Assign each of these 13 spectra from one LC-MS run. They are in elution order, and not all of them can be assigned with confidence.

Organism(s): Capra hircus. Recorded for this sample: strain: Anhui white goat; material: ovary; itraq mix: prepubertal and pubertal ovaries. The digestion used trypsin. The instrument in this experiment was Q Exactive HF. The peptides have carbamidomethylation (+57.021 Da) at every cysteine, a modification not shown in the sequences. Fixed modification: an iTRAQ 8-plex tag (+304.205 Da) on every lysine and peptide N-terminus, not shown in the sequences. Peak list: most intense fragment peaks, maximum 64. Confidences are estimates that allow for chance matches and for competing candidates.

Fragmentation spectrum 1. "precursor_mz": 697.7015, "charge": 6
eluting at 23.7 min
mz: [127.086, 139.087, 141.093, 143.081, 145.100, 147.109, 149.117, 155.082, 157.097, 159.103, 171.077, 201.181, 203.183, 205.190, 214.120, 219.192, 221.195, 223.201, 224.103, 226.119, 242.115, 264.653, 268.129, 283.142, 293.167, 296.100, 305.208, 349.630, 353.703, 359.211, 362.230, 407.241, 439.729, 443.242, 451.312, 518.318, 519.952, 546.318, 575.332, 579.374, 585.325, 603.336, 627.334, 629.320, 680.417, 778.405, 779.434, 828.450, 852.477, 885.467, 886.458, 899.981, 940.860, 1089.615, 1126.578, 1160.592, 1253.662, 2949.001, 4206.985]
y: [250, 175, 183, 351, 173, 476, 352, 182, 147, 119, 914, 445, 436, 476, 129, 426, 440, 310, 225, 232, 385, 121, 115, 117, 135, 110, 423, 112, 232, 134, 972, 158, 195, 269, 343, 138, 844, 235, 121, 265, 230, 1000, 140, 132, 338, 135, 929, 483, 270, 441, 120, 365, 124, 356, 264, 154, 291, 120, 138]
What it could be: none found

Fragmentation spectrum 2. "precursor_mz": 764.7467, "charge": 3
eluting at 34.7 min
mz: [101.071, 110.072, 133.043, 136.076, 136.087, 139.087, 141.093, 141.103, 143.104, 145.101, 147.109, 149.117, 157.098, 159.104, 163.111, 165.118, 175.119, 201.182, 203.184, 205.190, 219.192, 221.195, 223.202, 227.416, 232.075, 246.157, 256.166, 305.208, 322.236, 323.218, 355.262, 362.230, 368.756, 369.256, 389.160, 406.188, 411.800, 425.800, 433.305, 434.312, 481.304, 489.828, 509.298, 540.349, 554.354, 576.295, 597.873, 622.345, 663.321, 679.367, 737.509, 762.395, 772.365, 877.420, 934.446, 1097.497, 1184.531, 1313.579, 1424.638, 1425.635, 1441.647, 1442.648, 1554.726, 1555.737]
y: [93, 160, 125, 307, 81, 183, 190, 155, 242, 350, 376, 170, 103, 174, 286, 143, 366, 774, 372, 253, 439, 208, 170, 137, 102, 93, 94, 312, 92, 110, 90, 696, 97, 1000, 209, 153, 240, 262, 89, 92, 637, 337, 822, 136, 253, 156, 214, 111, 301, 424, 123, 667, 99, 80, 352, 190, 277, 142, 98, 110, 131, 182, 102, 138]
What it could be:
  KIQESYGDVSGICAR picked at isotope +1 [0.99]
Share of listed intensity explained: 41% | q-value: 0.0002
Marked peaks: imm. Q = 101.071, imm. C(cam) = 133.043, imm. Y = 136.076, y1 = 175.119, y2 = 246.157, b1^2 = 369.256, y3-NH3 = 389.160, y3 = 406.188, b2^2 = 425.800, b3^2 = 489.828, b4^2 = 554.354, y5 = 576.295, b5^2 = 597.873, y6 = 663.321, b1 = 737.509, y7 = 762.395, y8 = 877.420, y9 = 934.446, y10 = 1097.497, y11 = 1184.531, y12 = 1313.579, y13-NH3 = 1424.638, y13-NH3 isotope = 1425.635, y13 = 1441.647, y13 isotope = 1442.648, y14 = 1554.726, y14 isotope = 1555.737

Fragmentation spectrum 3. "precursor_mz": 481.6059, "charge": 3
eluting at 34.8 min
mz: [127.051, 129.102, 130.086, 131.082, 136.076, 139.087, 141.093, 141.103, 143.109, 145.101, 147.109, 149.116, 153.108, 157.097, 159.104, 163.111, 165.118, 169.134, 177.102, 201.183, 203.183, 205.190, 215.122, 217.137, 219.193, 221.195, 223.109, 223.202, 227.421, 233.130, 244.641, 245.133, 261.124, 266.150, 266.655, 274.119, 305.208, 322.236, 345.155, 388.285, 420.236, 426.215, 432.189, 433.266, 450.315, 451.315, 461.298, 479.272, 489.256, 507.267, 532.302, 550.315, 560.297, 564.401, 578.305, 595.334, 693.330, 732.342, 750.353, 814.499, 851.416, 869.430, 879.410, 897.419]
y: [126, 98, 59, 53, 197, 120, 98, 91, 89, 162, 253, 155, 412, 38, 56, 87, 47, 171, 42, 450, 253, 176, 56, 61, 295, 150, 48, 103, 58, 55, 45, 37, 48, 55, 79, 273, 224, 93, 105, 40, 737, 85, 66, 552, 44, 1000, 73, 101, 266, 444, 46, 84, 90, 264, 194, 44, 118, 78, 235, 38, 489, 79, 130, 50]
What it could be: none found

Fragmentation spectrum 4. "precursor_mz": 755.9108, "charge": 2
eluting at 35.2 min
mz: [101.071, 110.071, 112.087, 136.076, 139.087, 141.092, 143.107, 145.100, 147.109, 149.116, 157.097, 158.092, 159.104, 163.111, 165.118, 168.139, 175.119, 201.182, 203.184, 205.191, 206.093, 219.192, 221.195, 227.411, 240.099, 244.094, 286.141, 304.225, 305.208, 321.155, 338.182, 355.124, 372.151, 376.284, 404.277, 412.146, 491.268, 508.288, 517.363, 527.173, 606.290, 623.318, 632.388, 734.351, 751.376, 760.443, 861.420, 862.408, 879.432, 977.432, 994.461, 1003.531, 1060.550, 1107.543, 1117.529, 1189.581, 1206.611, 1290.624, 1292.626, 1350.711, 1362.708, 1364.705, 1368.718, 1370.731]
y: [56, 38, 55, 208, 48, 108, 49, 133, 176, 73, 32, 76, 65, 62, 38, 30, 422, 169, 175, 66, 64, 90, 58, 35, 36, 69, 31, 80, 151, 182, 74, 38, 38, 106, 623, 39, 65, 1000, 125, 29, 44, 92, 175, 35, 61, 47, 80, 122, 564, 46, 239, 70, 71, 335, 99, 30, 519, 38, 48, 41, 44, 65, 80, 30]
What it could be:
  VIDQQN[+0.9840]GLYR [0.99]
Share of listed intensity explained: 63% | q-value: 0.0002 | Protein: Replication protein A subunit (RPA1, A0A452G6Q8)
Marked peaks: imm. Q = 101.071, imm. R-NH3 = 112.087, imm. Y = 136.076, y1-NH3 = 158.092, y1 = 175.119, internal-DQ = 244.094, internal-N[+0.9840]GL = 286.141, y2-NH3 = 321.155, y2 = 338.182, internal-DQQ = 372.151, a1 = 376.284, b1 = 404.277, y4-NH3 = 491.268, y4 = 508.288, b2 = 517.363, y5-NH3 = 606.290, y5 = 623.318, b3 = 632.388, y6-NH3 = 734.351, y6 = 751.376, b4 = 760.443, y7-NH3 = 862.408, y7 = 879.432, y8-NH3 = 977.432, y8 = 994.461, b6 = 1003.531, b7 = 1060.550, y9 = 1107.543

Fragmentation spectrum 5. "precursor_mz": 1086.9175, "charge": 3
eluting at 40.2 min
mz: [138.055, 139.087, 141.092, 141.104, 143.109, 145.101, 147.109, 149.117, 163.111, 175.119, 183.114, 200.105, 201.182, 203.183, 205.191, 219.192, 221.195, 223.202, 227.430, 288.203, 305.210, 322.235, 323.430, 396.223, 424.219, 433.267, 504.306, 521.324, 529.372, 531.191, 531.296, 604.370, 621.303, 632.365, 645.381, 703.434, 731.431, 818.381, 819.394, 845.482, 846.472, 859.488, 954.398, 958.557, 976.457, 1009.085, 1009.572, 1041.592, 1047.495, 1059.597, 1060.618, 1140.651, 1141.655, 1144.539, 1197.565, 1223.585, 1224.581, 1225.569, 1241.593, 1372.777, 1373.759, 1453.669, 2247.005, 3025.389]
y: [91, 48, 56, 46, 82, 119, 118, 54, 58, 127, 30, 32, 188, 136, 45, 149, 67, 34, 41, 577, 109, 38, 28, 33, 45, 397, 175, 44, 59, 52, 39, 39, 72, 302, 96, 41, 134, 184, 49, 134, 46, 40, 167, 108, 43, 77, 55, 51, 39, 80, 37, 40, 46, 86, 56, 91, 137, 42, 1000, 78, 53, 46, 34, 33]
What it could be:
  QAQVNLTVVDKPDPPAGTPCASDIR picked at isotope +1 [0.99]
Share of listed intensity explained: 64% | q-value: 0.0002 | Protein: Myosin light chain kinase, smooth muscle (MYLK, A0A452ET89)
Marked peaks: y1 = 175.119, internal-AQ = 200.105, y2 = 288.203, intact tag = 305.210, internal-PPAGT = 424.219, b1 = 433.267, b2 = 504.306, a3 = 604.370, y12^2 = 621.303, b3 = 632.365, b4 = 731.431, y7 = 818.381, b5 = 845.482, b6 = 958.557, y9 = 976.457, b13^2 = 1009.085, b7-H2O = 1041.592, y10 = 1047.495, b7 = 1059.597, b8-H2O = 1140.651, b16^2 = 1141.655, y11 = 1144.539, y12-H2O = 1223.585, y12-NH3 = 1224.581, y12 = 1241.593, b10 = 1372.777, y14 = 1453.669

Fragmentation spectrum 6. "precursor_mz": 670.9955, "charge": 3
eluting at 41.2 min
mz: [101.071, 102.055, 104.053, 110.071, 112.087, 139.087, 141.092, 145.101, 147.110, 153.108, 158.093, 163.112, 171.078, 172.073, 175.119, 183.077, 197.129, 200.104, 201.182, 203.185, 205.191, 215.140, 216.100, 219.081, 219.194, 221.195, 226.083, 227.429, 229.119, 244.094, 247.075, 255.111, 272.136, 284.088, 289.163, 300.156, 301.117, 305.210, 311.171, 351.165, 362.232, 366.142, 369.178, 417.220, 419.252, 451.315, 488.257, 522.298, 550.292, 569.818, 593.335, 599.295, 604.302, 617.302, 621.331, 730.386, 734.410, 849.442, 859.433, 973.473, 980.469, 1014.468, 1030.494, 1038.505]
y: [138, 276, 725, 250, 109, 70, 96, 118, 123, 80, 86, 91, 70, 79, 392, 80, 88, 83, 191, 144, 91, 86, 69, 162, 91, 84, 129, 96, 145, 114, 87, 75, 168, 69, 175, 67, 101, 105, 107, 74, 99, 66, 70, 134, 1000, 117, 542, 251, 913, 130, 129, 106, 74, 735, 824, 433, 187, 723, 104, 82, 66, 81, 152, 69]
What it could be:
  NMALDMGNEIEAQNR picked at isotope +1 [0.99]
Share of listed intensity explained: 77% | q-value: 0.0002
Marked peaks: imm. Q = 101.071, imm. E = 102.055, imm. M = 104.053, imm. R-NH3 = 112.087, y1-NH3 = 158.093, internal-GN = 172.073, y1 = 175.119, internal-AQ = 200.104, internal-DM-CO = 219.081, internal-NE-H2O = 226.083, internal-LD = 229.119, internal-NE = 244.094, internal-DM = 247.075, y2-NH3 = 272.136, y2 = 289.163, internal-ALD = 300.156, internal-GNE = 301.117, intact tag = 305.210, y3 = 417.220, b1 = 419.252, y4 = 488.257, a2 = 522.298, b2 = 550.292, a3 = 593.335, y5-H2O = 599.295, b3-NH3 = 604.302, y5 = 617.302, b3 = 621.331, y6 = 730.386, b4 = 734.410, b5 = 849.442, y7 = 859.433, y8 = 973.473, b6 = 980.469, y9 = 1030.494

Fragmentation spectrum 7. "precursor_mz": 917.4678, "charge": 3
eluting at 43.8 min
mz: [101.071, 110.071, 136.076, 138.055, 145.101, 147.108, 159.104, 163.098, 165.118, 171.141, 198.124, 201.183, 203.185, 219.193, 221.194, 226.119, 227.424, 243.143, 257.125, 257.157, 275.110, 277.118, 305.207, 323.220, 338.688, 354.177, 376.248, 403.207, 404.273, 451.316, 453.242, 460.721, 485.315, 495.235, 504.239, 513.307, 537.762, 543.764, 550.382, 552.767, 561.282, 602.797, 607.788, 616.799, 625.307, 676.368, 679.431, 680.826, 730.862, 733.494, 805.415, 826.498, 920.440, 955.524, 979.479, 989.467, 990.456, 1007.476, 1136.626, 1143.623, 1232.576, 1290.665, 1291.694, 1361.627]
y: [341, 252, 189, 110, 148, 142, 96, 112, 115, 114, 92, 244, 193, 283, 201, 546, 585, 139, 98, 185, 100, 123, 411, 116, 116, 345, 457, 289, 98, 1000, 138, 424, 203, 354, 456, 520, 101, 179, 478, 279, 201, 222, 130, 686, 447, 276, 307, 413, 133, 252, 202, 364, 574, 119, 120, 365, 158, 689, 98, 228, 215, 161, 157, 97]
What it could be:
  AHYEDSPQQVFSTEFEVK picked at isotope +1 [0.99]
Share of listed intensity explained: 70% | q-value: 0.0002
Marked peaks: imm. Q = 101.071, imm. H = 110.071, imm. Y = 136.076, internal-PQ-CO = 198.124, internal-PQ = 226.119, internal-QQ = 257.125, b2^2 = 257.157, internal-EF = 277.118, b3^2 = 338.688, internal-PQQ = 354.177, b1 = 376.248, b4^2 = 403.207, y1 = 451.316, internal-PQQV = 453.242, b5^2 = 460.721, a2 = 485.315, b6-H2O^2 = 495.235, b6^2 = 504.239, b2 = 513.307, b7-H2O^2 = 543.764, y2 = 550.382, b7^2 = 552.767, b8-H2O^2 = 607.788, b8^2 = 616.799, b3 = 676.368, y3 = 679.431, b9^2 = 680.826, b4 = 805.415, y4 = 826.498, b5 = 920.440, y5 = 955.524, a6 = 979.479, b6-H2O = 989.467, b6 = 1007.476, y7 = 1143.623, b8 = 1232.576, y8 = 1290.665

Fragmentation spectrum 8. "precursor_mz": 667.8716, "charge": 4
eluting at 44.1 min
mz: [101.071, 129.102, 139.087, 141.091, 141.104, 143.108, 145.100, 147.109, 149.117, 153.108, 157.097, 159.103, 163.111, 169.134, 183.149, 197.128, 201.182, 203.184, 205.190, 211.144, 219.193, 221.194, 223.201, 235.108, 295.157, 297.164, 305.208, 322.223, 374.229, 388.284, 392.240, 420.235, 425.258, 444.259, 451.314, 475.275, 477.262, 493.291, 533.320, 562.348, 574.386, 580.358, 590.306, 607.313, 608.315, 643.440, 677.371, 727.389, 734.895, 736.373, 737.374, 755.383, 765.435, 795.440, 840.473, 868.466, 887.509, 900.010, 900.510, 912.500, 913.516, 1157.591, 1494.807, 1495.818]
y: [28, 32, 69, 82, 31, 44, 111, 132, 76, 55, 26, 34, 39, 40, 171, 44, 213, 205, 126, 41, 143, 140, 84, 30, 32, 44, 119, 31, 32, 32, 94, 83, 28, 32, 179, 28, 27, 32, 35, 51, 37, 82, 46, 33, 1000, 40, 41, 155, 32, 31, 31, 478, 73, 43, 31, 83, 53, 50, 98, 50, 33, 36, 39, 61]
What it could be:
  STDFIPIKEDFGQEK picked at isotope +2 [0.99]
Share of listed intensity explained: 55% | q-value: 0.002 | Protein: Microtubule associated protein 1B (MAP1B, A0A452EI94)
Marked peaks: imm. Q = 101.071, internal-IP-CO = 183.149, internal-IP = 211.144, intact tag = 305.208, b1 = 392.240, y1 = 451.314, b2-H2O = 475.275, b2 = 493.291, y2-H2O = 562.348, y2 = 580.358, b3-H2O = 590.306, b3 = 608.315, internal-PIK = 643.440, internal-KED = 677.371, a4 = 727.389, b4-H2O = 737.374, b4 = 755.383, y4 = 765.435, a5 = 840.473, b5 = 868.466, internal-PIKED = 887.509, y10^2 = 900.010, y10^2 isotope = 900.510, y5 = 912.500

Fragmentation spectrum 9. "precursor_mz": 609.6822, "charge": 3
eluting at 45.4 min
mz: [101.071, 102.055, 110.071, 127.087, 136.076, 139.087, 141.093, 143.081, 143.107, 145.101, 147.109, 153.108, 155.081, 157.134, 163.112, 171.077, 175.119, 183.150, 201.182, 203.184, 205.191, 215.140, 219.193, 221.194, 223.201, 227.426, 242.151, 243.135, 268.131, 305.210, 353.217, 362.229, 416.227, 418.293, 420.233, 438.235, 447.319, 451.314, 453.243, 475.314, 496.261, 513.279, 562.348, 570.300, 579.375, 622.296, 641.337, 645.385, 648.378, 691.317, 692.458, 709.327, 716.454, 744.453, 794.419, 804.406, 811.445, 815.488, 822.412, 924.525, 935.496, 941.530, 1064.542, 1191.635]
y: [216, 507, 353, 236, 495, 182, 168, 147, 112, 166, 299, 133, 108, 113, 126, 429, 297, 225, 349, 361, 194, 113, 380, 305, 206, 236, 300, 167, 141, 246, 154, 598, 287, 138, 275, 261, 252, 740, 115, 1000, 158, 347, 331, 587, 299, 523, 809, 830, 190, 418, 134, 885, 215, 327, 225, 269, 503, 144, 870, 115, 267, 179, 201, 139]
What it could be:
  N[+0.9840]SDSILEAIQK [0.99]
Share of listed intensity explained: 32% | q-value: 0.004
Marked peaks: imm. Q = 101.071, imm. E = 102.055, intact tag = 305.210, b1 = 420.233, y1 = 451.314, y2-NH3 = 562.348, y2 = 579.375, b3 = 622.296, b4-H2O = 691.317, y3 = 692.458, b4 = 709.327, a5 = 794.419, b5-H2O = 804.406, b5 = 822.412, b6 = 935.496, b7 = 1064.542

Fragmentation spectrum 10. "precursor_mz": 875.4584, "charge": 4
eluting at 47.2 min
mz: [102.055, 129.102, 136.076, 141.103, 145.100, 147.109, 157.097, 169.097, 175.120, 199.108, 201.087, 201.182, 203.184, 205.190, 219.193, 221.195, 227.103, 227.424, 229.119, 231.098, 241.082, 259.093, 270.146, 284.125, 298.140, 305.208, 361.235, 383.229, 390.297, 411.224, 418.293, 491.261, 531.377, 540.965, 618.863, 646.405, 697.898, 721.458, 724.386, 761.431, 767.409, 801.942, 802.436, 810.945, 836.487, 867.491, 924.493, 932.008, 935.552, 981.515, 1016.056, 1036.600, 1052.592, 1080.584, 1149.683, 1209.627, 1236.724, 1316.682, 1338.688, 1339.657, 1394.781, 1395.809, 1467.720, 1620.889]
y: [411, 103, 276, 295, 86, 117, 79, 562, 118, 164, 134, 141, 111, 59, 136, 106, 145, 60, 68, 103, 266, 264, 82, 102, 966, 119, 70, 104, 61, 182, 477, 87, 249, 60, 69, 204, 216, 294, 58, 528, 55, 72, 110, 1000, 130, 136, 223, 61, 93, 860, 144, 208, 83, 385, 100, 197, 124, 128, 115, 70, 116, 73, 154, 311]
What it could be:
  LIDDYGVEEEPAELPEGTSLTVDNKR picked at isotope +1 [0.99]
Share of listed intensity explained: 87% | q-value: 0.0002
Marked peaks: imm. E = 102.055, internal-GV-CO = 129.102, imm. Y = 136.076, internal-PA-CO = 141.103, internal-GV = 157.097, internal-PA = 169.097, y1 = 175.120, internal-EP-CO = 199.108, internal-AE = 201.087, internal-EP = 227.103, internal-ID = 229.119, internal-EE-CO = 231.098, internal-EE-H2O = 241.082, internal-EE = 259.093, internal-PEG = 284.125, internal-EPA = 298.140, y3^2 = 361.235, a1 = 390.297, internal-PAEL = 411.224, b1 = 418.293, b2 = 531.377, y12^3 = 540.965, y8^2 = 618.863, b3 = 646.405, y10^2 = 697.898, y3 = 721.458, b4 = 761.431, y12-H2O^2 = 801.942, y12-NH3^2 = 802.436, y12^2 = 810.945, y4 = 836.487, y13^2 = 867.491, b5 = 924.493, y14^2 = 932.008, y5 = 935.552, b6 = 981.515, y16^2 = 1016.056, y6 = 1036.600, a7 = 1052.592, b7 = 1080.584, y7 = 1149.683, b8 = 1209.627, y8 = 1236.724, b9 = 1338.688, y10 = 1394.781, b10 = 1467.720, y12 = 1620.889

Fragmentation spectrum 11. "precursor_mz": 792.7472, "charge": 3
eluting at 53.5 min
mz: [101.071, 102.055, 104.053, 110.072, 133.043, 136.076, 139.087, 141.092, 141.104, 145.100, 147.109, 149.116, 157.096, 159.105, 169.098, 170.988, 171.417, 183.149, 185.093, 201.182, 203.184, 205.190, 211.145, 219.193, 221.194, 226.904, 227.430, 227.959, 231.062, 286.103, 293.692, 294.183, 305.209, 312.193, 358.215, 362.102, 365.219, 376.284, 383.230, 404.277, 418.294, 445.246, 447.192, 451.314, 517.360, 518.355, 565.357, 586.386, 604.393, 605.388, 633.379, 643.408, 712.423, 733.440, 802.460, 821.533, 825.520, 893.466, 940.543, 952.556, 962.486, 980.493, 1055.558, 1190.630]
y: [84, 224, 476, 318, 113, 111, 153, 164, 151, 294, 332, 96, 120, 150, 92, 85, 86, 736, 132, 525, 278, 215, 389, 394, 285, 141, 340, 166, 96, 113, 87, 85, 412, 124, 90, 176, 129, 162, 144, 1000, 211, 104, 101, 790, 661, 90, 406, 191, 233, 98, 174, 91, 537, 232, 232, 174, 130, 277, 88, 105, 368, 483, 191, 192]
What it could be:
  VLSECSPLMN[+0.9840]DIFNK [0.90]
Share of listed intensity explained: 52% | Protein: Coatomer subunit beta (COPB1, A0A452EUP0)
Marked peaks: imm. E = 102.055, imm. M = 104.053, imm. C(cam) = 133.043, internal-PL-CO = 183.149, internal-PL = 211.145, intact tag = 305.209, a1 = 376.284, b1 = 404.277, y1 = 451.314, b2 = 517.360, y2 = 565.357, b3-H2O = 586.386, b3 = 604.393, y3 = 712.423, b4 = 733.440, b5 = 893.466, b6-H2O = 962.486, b6 = 980.493, y6 = 1055.558, b8 = 1190.630

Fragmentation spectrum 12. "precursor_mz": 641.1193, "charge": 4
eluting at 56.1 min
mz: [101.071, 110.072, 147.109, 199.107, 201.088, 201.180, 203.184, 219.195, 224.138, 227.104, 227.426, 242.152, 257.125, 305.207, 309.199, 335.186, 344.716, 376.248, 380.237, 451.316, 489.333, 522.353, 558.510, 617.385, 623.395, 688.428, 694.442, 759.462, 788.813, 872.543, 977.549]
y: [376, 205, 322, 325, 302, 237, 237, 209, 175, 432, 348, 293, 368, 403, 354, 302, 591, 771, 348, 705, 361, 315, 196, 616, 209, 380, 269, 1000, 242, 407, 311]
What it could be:
  ALQAAIQQLAEAQPEATAK picked at isotope +1 [0.98]
Share of listed intensity explained: 59% | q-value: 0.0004
Marked peaks: imm. Q = 101.071, internal-PE-CO = 199.107, internal-AE = 201.088, internal-PE = 227.104, internal-QQ = 257.125, b1 = 376.248, y1 = 451.316, b2 = 489.333, y2 = 522.353, b3 = 617.385, y3 = 623.395, b4 = 688.428, y4 = 694.442, b5 = 759.462, b6 = 872.543

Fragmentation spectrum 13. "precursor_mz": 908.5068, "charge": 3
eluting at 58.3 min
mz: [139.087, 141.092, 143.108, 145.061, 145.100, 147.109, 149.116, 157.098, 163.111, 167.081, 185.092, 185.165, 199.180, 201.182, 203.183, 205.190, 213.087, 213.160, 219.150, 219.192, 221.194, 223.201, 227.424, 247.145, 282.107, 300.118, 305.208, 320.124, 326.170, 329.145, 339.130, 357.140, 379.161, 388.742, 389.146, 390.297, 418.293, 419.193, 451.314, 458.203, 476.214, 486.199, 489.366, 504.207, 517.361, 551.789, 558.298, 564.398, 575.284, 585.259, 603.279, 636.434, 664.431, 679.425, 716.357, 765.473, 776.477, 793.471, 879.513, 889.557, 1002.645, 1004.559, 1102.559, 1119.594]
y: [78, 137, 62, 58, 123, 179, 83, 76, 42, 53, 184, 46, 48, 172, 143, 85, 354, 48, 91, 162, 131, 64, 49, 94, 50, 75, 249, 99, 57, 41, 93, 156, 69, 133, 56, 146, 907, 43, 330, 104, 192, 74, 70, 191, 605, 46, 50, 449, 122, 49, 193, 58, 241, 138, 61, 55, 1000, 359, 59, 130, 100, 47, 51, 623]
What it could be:
  IVFENPDPSN[+0.9840]GFVLIPDLK [0.85]
Share of listed intensity explained: 70%
Marked peaks: internal-PS-CO = 157.098, internal-PS-H2O = 167.081, internal-PS = 185.092, internal-VL-CO = 185.165, internal-PD = 213.087, internal-VL = 213.160, internal-VF-CO = 219.150, internal-VF = 247.145, internal-DPS-H2O = 282.107, internal-DPS = 300.118, internal-N[+0.9840]GF = 320.124, internal-IPD = 326.170, internal-PSN[+0.9840]G = 357.140, y4^2 = 388.742, a1 = 390.297, b1 = 418.293, internal-N[+0.9840]GFV = 419.193, y1 = 451.314, a2 = 489.366, internal-PSN[+0.9840]GF = 504.207, b2 = 517.361, y2 = 564.398, a3 = 636.434, b3 = 664.431, y3 = 679.425, a4 = 765.473, y4 = 776.477, b4 = 793.471, y5 = 889.557, y6 = 1002.645, b6 = 1004.559, b7-NH3 = 1102.559, b7 = 1119.594